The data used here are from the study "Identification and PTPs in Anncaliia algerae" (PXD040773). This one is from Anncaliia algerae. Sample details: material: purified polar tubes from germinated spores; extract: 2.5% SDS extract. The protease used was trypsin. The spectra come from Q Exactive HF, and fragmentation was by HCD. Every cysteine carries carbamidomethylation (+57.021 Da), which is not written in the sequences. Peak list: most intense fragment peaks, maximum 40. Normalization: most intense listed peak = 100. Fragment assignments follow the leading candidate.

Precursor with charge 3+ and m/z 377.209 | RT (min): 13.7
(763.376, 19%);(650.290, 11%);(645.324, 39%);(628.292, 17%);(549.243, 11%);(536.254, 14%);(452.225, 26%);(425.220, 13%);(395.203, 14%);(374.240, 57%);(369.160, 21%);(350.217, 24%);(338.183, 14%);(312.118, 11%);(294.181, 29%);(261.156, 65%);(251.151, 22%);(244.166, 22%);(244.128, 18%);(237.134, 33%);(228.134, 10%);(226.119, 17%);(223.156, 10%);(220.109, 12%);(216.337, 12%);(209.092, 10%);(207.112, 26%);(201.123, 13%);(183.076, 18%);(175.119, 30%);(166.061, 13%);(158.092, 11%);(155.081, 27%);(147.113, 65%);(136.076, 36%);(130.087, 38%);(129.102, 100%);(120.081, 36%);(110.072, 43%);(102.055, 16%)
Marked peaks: 110.072 Imm-H | 136.076 Imm-Y | 158.092 y1-NH3 | 175.119 y1 | 338.183 y2 | 350.217 b3 | 395.203 y3 | 452.225 y4 | 549.243 y5-NH3 | 650.290 y6-NH3 | 763.376 y7-NH3
Possible identities:
* IVHLTNGGYR, probability 99%
Chemical formula: C50H80N16O14 | Calculated mass: 1128.6040 Da | Explained intensity: 23% | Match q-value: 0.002 | Source protein: Ricin B lectin domain-containing protein (H312_01201, A0A059F2I6) | Position in protein: 105-114 | Organism: Anncaliia algerae | Observed mass: 1128.605 Da | Order taken from the database: I1-H3, L4-N6